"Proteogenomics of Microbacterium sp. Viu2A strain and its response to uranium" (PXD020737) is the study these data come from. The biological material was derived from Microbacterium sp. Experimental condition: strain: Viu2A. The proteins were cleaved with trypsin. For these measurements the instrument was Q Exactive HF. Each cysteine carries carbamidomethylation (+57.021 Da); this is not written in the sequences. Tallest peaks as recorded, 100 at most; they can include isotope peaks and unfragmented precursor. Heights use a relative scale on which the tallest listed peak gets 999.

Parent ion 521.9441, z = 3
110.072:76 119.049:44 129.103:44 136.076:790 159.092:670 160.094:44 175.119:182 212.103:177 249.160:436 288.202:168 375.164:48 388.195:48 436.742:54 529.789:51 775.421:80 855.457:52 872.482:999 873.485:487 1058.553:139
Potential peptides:
1) IYGTAWPTKEELR, very likely
Formula: C72H110N18O21
Theoretical neutral mass: 1562.8093 Da
Share of listed intensity explained: 90%
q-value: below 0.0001
Fragment ions: y7 = 872.482, imm. Y = 136.076, imm. W = 159.092, y7 isotope = 873.485, a2 = 249.160, y1 = 175.119, y2 = 288.202, y8 = 1058.553, y6 = 775.421, y7++ = 436.742, y7-NH3 = 855.457, y8++ = 529.789, imm. W isotope = 160.094